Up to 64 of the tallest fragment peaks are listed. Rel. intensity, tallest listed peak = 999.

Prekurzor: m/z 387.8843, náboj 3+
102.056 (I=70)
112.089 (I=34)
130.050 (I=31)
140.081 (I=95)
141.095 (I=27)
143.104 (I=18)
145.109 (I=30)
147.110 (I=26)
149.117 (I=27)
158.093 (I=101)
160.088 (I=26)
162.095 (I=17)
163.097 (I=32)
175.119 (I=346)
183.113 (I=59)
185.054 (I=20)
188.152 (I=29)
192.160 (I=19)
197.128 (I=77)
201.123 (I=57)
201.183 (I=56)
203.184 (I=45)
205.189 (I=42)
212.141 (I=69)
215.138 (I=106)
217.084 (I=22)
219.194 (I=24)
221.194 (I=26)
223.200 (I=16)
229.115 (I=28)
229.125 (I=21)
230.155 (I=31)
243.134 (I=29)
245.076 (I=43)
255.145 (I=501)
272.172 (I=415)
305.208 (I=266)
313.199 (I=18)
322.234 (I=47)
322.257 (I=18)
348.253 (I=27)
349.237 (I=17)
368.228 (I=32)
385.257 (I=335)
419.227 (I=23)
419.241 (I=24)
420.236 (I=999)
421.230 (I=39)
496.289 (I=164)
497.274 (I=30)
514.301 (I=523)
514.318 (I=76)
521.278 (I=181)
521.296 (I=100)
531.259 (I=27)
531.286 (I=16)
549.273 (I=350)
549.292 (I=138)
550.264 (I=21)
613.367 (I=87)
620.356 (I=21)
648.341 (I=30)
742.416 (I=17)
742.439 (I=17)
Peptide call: [+304.2054]-DEVELPR
How sure: very strong
Error: -2.9 ppm
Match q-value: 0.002
Protein's organism: Felis catus
Observed mass: 1160.631 Da
Order not fixed by the main ion series: none
Marked peaks: Imm-E (102.06) | Imm-R-NH3 (112.09) | y1-NH3 (158.09) | y1 (175.12) | internal EL-CO (215.14) | internal EL (243.13) | y2-NH3 (255.15) | y2 (272.17) | y3-NH3 (368.23) | y3 (385.26) | b1 (420.24) | y4-H2O (496.29) | y4-NH3 (497.27) | y4 (514.30) | a2 (521.28) | b2 (549.27) | y5 (613.37) | a3 (620.36) | b3 (648.34) | y6 (742.42)

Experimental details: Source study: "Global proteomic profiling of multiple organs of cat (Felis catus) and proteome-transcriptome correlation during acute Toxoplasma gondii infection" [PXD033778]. Organism: Felis catus. Experimental condition: time: 7 days post-infection. The protease here was trypsin. The instrument used was TripleTOF 5600.